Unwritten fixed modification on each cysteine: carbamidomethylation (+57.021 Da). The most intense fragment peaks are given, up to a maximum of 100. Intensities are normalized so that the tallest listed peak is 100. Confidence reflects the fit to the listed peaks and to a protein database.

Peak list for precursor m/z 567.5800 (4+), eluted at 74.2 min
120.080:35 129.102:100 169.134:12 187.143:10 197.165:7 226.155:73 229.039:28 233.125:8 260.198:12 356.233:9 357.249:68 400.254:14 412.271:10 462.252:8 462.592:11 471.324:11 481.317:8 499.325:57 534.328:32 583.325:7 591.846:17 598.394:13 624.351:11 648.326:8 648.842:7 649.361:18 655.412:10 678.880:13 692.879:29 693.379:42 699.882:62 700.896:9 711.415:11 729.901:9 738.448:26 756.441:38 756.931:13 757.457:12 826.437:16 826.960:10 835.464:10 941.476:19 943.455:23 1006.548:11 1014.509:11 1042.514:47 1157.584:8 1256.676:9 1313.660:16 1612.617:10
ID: KTAVVVGTITDDVRVQEVPKL
Match confidence: very high, 99%
Next best: none close
Mods: none; Chemical formula: C100H175N27O32; Calculated mass: 2266.2896 Da; Precursor error: +0.5 ppm; Explained intensity: 37%; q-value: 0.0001; Organism: Homo sapiens; Neutral mass: 2266.291 Da; Order taken from the database: K1-V4, T8-I9, V13-V18, K20-L21
Fragment ions: y2 +KL = 260.198; y3 +P = 357.249; y9^2 = 534.328; y10^2 +D = 591.846; y11^2 +D = 649.361; y12^2 +T = 699.882; y15^2 +GTI = 835.464; b4 = 400.254; b5 +V = 499.325; b6 +V = 598.394; b7 +G = 655.412; y10-NH3^2 = 583.325; b5-H2O = 481.317; b8-H2O = 738.448; parent^3 = 756.441

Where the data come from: organism=Homo sapiens. Recorded for this sample: material: frontal cortex; clinical group: Alzheimer's disease. Cleaved with Lys-N. How were the spectra acquired? On Orbitrap Eclipse, using HCD.